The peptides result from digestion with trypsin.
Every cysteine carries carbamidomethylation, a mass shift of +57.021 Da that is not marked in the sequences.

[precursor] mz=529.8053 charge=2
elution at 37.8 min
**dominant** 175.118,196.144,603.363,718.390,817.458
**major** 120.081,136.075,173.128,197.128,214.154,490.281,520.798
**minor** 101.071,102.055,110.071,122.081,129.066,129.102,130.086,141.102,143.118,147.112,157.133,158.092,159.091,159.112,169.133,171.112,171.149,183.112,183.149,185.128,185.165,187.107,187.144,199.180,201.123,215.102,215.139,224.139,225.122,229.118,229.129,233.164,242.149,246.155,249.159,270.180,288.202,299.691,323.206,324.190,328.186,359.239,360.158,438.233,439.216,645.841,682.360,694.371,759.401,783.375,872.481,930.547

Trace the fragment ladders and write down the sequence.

Given a precursor m/z of 529.8053 and a charge of 2+, the neutral mass equals 1057.596 Da.

y series, read from the C-terminus, beginning at water plus a proton (19.018):
y1 175.118: +156.100 = R
y2 246.155: +71.037 = A
y3 359.239: +113.084 = L/I
y4 490.281: +131.042 = M
y5 603.363: +113.082 = L/I
y6 718.390: +115.027 = D
y7 817.458: +99.068 = V
y8 930.547: +113.089 = L/I
Remainder from the last y ion to MH+: 128.06 = Q

The matching peptide is QIVDLMIAR; 1057.595 Da is its calculated mass. The steps do not tell L from I, so the letters chosen there are not shown by the ladders.

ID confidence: 99%
Ions assigned: a1 = 101.071; int(IA-CO) = 157.133; y1-NH3 = 158.092; y1 = 175.118; int(IA) = 185.128; int(VD-CO) = 187.107; int(DL-CO) = 201.123; a2 = 214.154; int(VD) = 215.102; b2-H2O = 224.139; b2-NH3 = 225.122; int(DL) = 229.118; y2-NH3 = 229.129; b2 = 242.149; y2 = 246.155; b3-H2O = 323.206; b3-NH3 = 324.190; int(IVD) = 328.186; y3 = 359.239; int(DLM) = 360.158; b4-H2O = 438.233; b4-NH3 = 439.216; y4 = 490.281; precursor-H2O++ = 520.798; y5 = 603.363; b6-H2O = 682.360; y6 = 718.390; y7 = 817.458; y8 = 930.547